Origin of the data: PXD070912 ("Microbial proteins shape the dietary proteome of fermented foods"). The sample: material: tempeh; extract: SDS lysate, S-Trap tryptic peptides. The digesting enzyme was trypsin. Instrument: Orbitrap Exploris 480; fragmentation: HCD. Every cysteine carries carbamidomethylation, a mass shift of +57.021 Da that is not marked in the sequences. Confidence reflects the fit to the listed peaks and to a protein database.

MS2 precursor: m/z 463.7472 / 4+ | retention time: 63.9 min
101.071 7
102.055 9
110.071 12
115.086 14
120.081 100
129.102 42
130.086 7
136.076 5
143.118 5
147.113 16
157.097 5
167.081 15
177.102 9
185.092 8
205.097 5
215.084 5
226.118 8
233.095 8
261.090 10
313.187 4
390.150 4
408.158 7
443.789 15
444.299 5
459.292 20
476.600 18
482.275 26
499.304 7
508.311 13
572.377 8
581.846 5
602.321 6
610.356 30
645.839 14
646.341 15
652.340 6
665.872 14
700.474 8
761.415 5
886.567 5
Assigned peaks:
mz,ion
101.071,immonium Q
102.055,a1
120.081,immonium F
129.102,y1-H2O
130.086,y1-NH3
147.113,y1
157.097,int(PS-CO)
167.081,int(PS-H2O)
177.102,int(GF-CO)
185.092,int(PS)
205.097,int(GF)
226.118,int(PQ)
233.095,a2
261.090,b2
313.187,int(PSK)
390.150,b3-H2O
408.158,b3
443.789,y8++
459.292,y4
482.275,y13+++
499.304,y9-H2O++
508.311,y9++
572.377,y5
581.846,y10++
610.356,y11++
665.872,y12-NH3++
700.474,y6
886.567,y8
Shortlist:
- EMFPQGFESVKLPSKK: very high
Modifications: none
Molecular formula: C85H134N20O24S
Calculated mass: 1850.9601 Da
Precursor mass error: -0.2 ppm
Intensity explained: 79%
Bonds covered: 10 of 15
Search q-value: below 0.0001
Observed mass: 1850.960 Da